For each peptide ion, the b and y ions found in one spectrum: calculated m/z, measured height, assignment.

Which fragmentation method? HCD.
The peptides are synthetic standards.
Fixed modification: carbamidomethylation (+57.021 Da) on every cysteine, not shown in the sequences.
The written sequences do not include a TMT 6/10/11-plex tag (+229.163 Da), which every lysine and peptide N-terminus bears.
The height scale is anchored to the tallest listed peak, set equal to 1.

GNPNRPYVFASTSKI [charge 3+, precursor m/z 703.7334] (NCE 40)
287.1917 | 0.259 (b(1))
384.7193 | 0.414 (b(5)++)
401.2346 | 1.000 (b(2))
489.3598 | 0.259 (y(2))
498.2874 | 0.086 (b(3))
514.7774 | 0.086 (b(7)++)
564.3116 | 0.207 (b(8)++)
576.3918 | 0.328 (y(3))
612.3303 | 0.241 (b(4))
637.8458 | 0.190 (b(9)++)
673.3644 | 0.259 (b(10)++)
677.4395 | 0.224 (y(4))
716.8804 | 0.138 (b(11)++)
764.4716 | 0.483 (y(5))
767.4042 | 0.103 (b(12)++)
768.4314 | 0.069 (b(5))
810.9202 | 0.069 (b(13)++)
835.5087 | 0.362 (y(6))
854.9828 | 0.224 (y(13)++)
912.0043 | 0.172 (y(14)++)
982.5771 | 0.328 (y(7))
1081.6455 | 0.103 (y(8))
1341.7616 | 0.155 (y(10))

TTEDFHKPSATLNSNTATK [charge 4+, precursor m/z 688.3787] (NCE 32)
239.1653 | 0.010 (y(2)++)
325.2077 | 0.020 (y(4)++)
331.2179 | 0.020 (b(1))
376.2757 | 0.340 (y(1))
439.9116 | 0.140 (b(7)+++)
477.3234 | 1.000 (y(2))
480.7349 | 0.070 (b(6)++)
501.2732 | 0.030 (b(9)+++)
524.9523 | 0.070 (b(10)+++)
548.3605 | 0.670 (y(3))
558.6348 | 0.170 (b(11)+++)
561.3082 | 0.030 (b(3))
596.3295 | 0.160 (b(12)+++)
625.3511 | 0.060 (y(10)++)
634.3438 | 0.410 (b(13)+++)
643.3704 | 0.010 (y(14)+++)
649.4082 | 0.310 (y(4))
659.3638 | 0.800 (b(7)++)
663.3545 | 0.290 (b(14)+++)
668.8671 | 0.020 (y(11)++)
676.3351 | 0.330 (b(4))
701.3688 | 0.280 (b(15)+++)
717.3935 | 0.040 (y(12)++)
735.0514 | 0.150 (b(16)+++)
751.4062 | 0.030 (b(9)++)
758.7304 | 0.030 (b(17)+++)
763.4511 | 0.130 (y(5))
786.9247 | 0.060 (b(10)++)
823.4035 | 0.080 (b(5))
837.4486 | 0.120 (b(11)++)
850.4832 | 0.080 (y(6))
893.9906 | 0.130 (b(12)++)
896.0225 | 0.010 (y(13)++)
951.0121 | 0.160 (b(13)++)
960.4624 | 0.030 (b(6))
964.5261 | 0.040 (y(7))
994.5281 | 0.040 (b(14)++)
1051.5496 | 0.060 (b(15)++)

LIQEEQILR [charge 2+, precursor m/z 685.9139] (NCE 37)
175.1190 | 1.000 (y(1))
288.2030 | 0.120 (y(2))
343.2543 | 0.890 (b(1))
401.2871 | 0.070 (y(3))
456.3383 | 0.580 (b(2))
529.3456 | 0.410 (y(4))
584.3969 | 0.500 (b(3))
658.3882 | 0.360 (y(5))
713.4395 | 0.570 (b(4))
787.4308 | 0.180 (y(6))
842.4821 | 0.640 (b(5))
915.4894 | 0.360 (y(7))
970.5406 | 0.820 (b(6))
1028.5735 | 0.690 (y(8))
1083.6248 | 0.250 (b(7))
1196.7089 | 0.180 (b(8))

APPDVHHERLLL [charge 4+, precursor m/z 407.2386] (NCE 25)
132.1019 | 0.030 (y(1))
301.2073 | 1.000 (b(1))
339.5382 | 0.020 (y(8)+++)
390.7400 | 0.040 (y(6)++)
398.2601 | 0.080 (b(2))
410.2314 | 0.010 (y(10)+++)
423.5614 | 0.020 (b(9)+++)
442.5823 | 0.030 (y(11)+++)
459.2694 | 0.140 (y(7)++)
461.2561 | 0.030 (b(10)+++)
498.9508 | 0.070 (b(11)+++)
508.8036 | 0.130 (y(8)++)
514.3712 | 0.020 (y(4))
566.3171 | 0.360 (y(9)++)
610.3398 | 0.060 (b(4))
614.8435 | 0.510 (y(10)++)
643.4138 | 0.040 (y(5))
709.4082 | 0.010 (b(5))
780.4727 | 0.110 (y(6))
917.5316 | 0.020 (y(7))